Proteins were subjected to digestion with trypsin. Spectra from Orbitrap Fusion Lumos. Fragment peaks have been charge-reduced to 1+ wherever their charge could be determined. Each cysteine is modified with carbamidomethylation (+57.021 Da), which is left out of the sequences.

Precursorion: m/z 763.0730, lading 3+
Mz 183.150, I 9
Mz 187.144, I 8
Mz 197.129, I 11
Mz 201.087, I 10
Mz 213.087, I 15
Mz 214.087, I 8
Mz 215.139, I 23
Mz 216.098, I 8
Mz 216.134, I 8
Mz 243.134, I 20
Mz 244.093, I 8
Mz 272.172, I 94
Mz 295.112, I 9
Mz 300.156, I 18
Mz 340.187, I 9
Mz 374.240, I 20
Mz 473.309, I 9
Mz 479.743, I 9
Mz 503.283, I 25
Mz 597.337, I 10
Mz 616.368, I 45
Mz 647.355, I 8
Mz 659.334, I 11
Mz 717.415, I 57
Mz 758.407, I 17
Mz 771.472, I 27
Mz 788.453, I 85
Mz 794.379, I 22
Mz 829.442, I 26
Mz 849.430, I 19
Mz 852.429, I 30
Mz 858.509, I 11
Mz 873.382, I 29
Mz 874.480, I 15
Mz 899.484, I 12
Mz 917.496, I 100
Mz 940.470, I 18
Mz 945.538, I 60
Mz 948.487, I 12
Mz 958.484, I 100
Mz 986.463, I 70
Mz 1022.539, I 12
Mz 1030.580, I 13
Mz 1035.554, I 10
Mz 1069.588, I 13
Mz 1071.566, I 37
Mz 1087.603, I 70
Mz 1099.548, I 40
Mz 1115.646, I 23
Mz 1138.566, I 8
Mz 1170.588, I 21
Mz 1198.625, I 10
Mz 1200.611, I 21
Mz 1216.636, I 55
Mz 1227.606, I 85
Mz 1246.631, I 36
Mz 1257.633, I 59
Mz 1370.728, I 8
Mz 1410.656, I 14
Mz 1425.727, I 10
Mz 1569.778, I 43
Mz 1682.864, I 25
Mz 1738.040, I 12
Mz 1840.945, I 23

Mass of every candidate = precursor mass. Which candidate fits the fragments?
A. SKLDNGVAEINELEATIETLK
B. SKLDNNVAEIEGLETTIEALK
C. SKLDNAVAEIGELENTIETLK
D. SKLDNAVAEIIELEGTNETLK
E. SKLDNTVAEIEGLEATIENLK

E, which is SKLDNTVAEIEGLEATIENLK. Match counts for b and y ions: 1 for A, 1 for B, 3 for C, 2 for D and 19 for E.

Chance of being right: 99%
Assignments: 187.144 = int(TI-CO), 197.129 = int(TI-H2O), 201.087 = int(AE), 215.139 = int(TI), 216.098 = int(NT), 216.134 = b2, 243.134 = int(EI), 244.093 = int(EN), 300.156 = int(VAE), 374.240 = y3, 479.743 = b9++, 503.283 = y4, 616.368 = y5, 659.334 = b6, 717.415 = y6, 758.407 = b7, 788.453 = y7, 829.442 = b8, 899.484 = y8-H2O, 917.496 = y8, 940.470 = b9-H2O, 948.487 = b18-H2O++, 958.484 = b9, 1030.580 = y9, 1069.588 = y10-H2O, 1071.566 = b10, 1087.603 = y10, 1198.625 = y11-H2O, 1200.611 = b11, 1216.636 = y11, 1257.633 = b12, 1370.728 = b13